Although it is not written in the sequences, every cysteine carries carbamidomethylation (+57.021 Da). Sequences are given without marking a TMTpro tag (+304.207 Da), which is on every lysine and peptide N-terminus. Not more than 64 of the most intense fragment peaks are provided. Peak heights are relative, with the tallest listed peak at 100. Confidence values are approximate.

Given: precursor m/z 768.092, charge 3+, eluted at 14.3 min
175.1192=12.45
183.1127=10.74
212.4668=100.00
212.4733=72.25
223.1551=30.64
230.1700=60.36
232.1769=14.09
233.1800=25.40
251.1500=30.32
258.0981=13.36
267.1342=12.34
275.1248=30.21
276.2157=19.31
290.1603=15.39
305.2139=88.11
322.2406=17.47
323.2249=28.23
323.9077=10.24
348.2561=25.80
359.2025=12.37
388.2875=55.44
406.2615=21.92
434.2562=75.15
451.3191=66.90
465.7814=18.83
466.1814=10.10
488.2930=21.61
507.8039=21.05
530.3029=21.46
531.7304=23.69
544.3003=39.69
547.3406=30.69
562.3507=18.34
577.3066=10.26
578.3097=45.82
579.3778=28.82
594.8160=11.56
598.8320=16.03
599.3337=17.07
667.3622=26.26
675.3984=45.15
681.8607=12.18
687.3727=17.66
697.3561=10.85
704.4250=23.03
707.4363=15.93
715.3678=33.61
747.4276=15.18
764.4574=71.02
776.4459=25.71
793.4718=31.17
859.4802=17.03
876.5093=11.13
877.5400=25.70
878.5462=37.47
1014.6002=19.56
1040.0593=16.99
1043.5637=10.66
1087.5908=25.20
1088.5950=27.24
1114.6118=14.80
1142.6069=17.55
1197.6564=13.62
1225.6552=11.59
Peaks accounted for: 451.3191 [y1 +K]; 579.3778 [y2 +Q]; 707.4363 [y3 +Q]; 764.4574 [y4 +G]; 877.5400 [y5 +L]; 1014.6002 [y6 +H]; 507.8039 [y6²⁺]; 434.2562 [b1 +E]; 547.3406 [b2 +L]; 675.3984 [b3 +Q]; 776.4459 [b4 +T]; 562.3507 [y2-NH3]; 747.4276 [y4-NH3]; 859.4802 [b5-CH4SO]; 1087.5908 [b7-CH4SO]; 406.2615 [a1]; 305.2139 [whole tag]; 1088.5950 [b7-CH4SO+i]
Suggested sequence: ELQTM[+15.9949]VEHHLGQQK (90%)
Modified residues: oxidation on M5
Calculated mass: 2301.2396 Da
Explained intensity: 36%
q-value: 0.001
From protein: Protein phosphatase 1 regulatory subunit 1A (Ppp1r1a, P19103)
Neutral mass: 2301.254 Da

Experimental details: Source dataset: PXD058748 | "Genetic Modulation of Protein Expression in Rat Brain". Sample species: Rattus norvegicus. Conditions of this sample: material: whole brain. Protease for the digest: trypsin. Peptides were fragmented with HCD and the spectra were recorded on Orbitrap Fusion.